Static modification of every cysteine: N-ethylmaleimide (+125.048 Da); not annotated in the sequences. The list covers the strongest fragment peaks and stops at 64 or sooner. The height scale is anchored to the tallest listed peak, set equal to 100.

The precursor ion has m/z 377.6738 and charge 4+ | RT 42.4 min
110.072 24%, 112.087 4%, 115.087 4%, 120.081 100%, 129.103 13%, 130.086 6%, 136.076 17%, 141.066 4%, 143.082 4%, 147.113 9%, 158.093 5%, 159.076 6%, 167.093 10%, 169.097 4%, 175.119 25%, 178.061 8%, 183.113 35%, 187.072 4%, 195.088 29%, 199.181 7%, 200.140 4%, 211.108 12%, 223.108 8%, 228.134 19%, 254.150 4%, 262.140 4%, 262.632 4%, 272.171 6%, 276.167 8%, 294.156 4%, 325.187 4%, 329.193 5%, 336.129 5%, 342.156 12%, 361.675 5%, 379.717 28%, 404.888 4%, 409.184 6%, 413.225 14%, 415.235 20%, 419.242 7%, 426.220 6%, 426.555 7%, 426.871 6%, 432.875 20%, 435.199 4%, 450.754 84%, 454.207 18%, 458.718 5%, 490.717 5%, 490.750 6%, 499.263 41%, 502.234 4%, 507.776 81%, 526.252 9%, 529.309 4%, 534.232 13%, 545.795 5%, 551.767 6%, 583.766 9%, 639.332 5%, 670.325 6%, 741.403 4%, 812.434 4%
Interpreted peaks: y1 175.119, y2 276.167, y3 413.225, y5 670.325, y6²⁺ 409.184, y7²⁺ 490.717, y8²⁺ 534.232, y9²⁺ 583.766, y10³⁺ 435.199, y11³⁺ 454.207, b3 342.156, y1-NH3 158.093, y4-H2O²⁺ 262.140, y4-NH3²⁺ 262.632, y7-CH4SO²⁺ 458.718, y8-CH4SO²⁺ 502.234, y9-CH4SO²⁺ 551.767, parent-CH4SO⁴⁺ 361.675, int GHV 294.156, immonium H 110.072, immonium R-NH3 112.087, immonium F 120.081, immonium Y 136.076
Best candidate: FGHVSYM(ox)EQHTR
How sure: 99%
Mods: oxidation on M7
Elemental formula: C65H94N20O20S
Monoisotopic mass: 1506.6674 Da
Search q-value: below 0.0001
Residues whose order the peaks leave open: E8-Q9

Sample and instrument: Sampled organism(s): Drosophila melanogaster. Experimental condition: strain: S2R+; material: cells; genotype: control knockdown (lacZ dsRNA). The peptides come from proteins digested with trypsin. Spectra from Q Exactive Plus, fragmentation method HCD.